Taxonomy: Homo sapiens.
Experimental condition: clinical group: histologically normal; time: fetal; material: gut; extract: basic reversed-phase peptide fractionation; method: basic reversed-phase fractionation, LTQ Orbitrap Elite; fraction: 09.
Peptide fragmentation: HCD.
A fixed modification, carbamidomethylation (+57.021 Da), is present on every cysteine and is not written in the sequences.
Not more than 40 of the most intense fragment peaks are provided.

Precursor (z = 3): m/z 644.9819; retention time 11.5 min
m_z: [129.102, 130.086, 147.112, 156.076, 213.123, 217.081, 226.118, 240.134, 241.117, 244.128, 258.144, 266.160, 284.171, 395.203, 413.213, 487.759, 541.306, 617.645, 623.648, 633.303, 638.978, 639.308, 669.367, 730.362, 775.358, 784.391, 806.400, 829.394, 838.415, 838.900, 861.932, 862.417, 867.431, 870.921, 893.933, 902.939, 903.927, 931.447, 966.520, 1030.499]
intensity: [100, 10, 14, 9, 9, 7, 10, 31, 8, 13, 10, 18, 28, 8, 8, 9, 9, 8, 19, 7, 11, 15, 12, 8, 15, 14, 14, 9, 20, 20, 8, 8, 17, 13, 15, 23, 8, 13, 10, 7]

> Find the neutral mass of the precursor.
The m/z less the proton mass (1.00728), all multiplied by 3, is 1931.924 Da.

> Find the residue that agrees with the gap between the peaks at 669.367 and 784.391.
The gap amounts to 115.024; the matching residue is aspartate (D) at residue mass 115.027.

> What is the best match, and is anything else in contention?
KESESVDKVM(ox)DQKEHK
Match confidence: 99%
Alternative assignments: none

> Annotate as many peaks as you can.
129.10 is y1-18, 130.09 is y1-17, 147.11 is y1, 217.08 is int ES, 240.13 is b2-18, 241.12 is b2-17, 244.13 is int DK, 258.14 is b2, 266.16 is y2-18, 284.17 is y2, 395.20 is y3-18, 413.21 is y3, 541.31 is y4, 623.65 is p-64^3, 638.98 is p-18^3, 639.31 is p-17^3, 669.37 is y5, 730.36 is y12^2, 775.36 is b7, 784.39 is y6, 829.39 is y14-18^2, 867.43 is y7-64, 1030.50 is y8

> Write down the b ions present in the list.
b2 and b7.